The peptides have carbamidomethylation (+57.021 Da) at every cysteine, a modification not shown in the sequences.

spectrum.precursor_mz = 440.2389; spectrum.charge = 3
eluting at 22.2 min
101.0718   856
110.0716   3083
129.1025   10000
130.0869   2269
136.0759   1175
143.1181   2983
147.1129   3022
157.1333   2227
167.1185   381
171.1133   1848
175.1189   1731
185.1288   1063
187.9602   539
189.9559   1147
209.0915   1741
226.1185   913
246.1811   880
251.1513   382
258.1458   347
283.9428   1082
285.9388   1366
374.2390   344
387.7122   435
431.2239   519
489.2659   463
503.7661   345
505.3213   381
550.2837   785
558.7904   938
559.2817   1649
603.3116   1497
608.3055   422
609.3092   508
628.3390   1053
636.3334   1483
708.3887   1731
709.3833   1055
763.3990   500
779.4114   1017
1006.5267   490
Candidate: LAQDKEEMKVK
Certainty: firm, 99%
Modifications: none | Elemental formula: C56H99N15O19S | Calculated monoisotopic mass: 1317.6962 Da | Precursor error: -1.0 ppm | Bonds covered: 7 of 10 | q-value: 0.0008 | Species: Homo sapiens | Neutral mass: 1317.695 Da
Interpreted peaks: 147.1129 y1 | 246.1811 y2 | 505.3213 y4 | 763.3990 y6 | 1006.5267 y8 | 503.7661 y8^2 | 603.3116 y10^2 | 185.1288 b2 | 129.1025 y1-H2O | 130.0869 y1-NH3 | 558.7904 y9-H2O^2 | 559.2817 y9-NH3^2 | 167.1185 b2-H2O | 157.1333 a2 | 101.0718 immonium Q

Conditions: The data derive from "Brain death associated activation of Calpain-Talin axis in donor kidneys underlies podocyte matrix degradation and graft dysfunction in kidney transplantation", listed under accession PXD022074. Sample origin: Homo sapiens. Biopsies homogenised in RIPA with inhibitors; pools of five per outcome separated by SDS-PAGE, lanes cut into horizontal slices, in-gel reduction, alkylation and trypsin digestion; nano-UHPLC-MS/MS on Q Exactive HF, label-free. Experimental condition: run type: fraction series; material: kidney cortex biopsy, pooled; fraction: gel slice 06. The proteins underwent trypsin digestion. Instrument = Q Exactive HF.